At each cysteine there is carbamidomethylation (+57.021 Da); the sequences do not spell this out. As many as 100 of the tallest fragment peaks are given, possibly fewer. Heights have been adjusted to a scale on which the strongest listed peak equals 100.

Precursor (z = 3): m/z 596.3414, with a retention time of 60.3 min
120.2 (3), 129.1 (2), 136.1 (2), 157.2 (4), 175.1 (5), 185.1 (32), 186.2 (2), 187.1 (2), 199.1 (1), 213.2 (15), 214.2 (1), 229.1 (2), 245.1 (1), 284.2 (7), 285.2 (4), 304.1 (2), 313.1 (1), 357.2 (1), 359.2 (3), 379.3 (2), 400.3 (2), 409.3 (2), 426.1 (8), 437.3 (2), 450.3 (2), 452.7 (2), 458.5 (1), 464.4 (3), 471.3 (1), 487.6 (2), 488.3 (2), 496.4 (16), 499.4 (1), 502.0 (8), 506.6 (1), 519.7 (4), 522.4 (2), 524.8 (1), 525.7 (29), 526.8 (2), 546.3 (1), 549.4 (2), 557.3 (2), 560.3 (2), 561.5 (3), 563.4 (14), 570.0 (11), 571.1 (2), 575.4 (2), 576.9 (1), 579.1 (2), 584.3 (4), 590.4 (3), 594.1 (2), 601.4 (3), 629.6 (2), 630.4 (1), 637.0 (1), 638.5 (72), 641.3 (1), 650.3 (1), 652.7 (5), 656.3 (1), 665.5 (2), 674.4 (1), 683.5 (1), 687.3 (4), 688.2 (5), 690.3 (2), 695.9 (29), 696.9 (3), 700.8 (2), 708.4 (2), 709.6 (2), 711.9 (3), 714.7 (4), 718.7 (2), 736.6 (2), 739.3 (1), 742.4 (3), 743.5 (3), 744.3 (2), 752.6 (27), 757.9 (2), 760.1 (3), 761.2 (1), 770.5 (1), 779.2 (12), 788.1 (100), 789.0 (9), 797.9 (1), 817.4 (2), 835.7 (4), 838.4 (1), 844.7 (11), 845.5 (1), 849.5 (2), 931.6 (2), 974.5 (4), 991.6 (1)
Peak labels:
- y1, 175.1
- y3, 359.2
- y5, 601.4
- y8²⁺, 496.4
- y9²⁺, 570.0
- y10²⁺, 638.5
- y10³⁺, 426.1
- y11²⁺, 695.9
- y12²⁺, 752.6
- y12³⁺, 502.0
- y13²⁺, 788.1
- y13³⁺, 525.7
- y14²⁺, 844.7
- y14³⁺, 563.4
- b2, 213.2
- b3, 284.2
- y1-H2O, 157.2
- y5-NH3, 584.3
- y13-H2O²⁺, 779.2
- a2, 185.1
- prec-H2O³⁺, 590.4
- F immonium, 120.2
Best match: VIAIDHFPHRLELAR (prob. 99%)
Mods: none
Molecular formula: C82H131N25O20
Calculated monoisotopic mass: 1786.0002 Da
Share of listed intensity explained: 72%
Bond coverage: 10 of 14
Neutral mass: 1786.002 Da

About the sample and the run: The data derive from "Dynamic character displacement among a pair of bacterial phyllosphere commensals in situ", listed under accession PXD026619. Species in the dataset: Rhizobium sp. Leaf68 and Sphingomonas sp. Leaf257. Digestion protease: trypsin. Mass spectrometer Orbitrap Fusion, fragmentation HCD. Fragment tolerance: 0.5 m/z.